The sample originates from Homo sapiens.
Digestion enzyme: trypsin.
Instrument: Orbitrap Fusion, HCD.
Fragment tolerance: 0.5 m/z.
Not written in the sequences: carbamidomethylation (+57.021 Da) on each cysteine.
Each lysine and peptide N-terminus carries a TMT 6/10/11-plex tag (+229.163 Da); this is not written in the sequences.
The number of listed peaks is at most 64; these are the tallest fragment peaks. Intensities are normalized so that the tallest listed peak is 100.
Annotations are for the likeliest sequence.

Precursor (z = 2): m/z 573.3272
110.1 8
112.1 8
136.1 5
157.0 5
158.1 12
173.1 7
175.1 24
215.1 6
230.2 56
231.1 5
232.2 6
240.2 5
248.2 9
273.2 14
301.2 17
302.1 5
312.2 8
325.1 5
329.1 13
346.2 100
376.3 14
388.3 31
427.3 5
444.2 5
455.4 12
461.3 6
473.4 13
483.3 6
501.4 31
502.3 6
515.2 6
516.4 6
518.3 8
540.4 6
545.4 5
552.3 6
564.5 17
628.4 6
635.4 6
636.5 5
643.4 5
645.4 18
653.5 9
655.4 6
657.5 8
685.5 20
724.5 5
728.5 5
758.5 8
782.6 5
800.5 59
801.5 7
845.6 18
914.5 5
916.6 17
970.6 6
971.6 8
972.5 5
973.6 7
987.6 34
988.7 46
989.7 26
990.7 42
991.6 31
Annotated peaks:
175.1 → y1 +R
232.2 → y2 +G
346.2 → y3 +N
461.3 → y4 +D
645.4 → y6 +AI
758.5 → y7 +I
845.6 → y8 +S
301.2 → b1 +A
388.3 → b2 +S
501.4 → b3 +I
685.5 → b5 +AI
800.5 → b6 +D
914.5 → b7 +N
971.6 → b8 +G
158.1 → y1-NH3
215.1 → y2-NH3
329.1 → y3-NH3
444.2 → y4-NH3
628.4 → y6-NH3
483.3 → b3-H2O
782.6 → b6-H2O
273.2 → a1
473.4 → a3
657.5 → a5
564.5 → precursor-H2O²⁺
502.3 → b3+i
801.5 → b6+i
972.5 → b8+i
Candidate: ASIAIDNGR
Confidence in the match: 99%
PTMs: only the fixed ones | Chemical formula: C45[13C]4H85N14[15N]O16 | Calculated mass: 1144.6403 Da | Error: -0.4 ppm | Explained intensity: 52% | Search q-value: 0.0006 | Protein match: Zinc finger CCHC-type and RNA-binding motif-containing protein 1 (ZCRB1, Q8TBF4) | Residues: 83-91 | Neutral mass: 1144.640 Da | Residues whose order the peaks leave open: A4-I5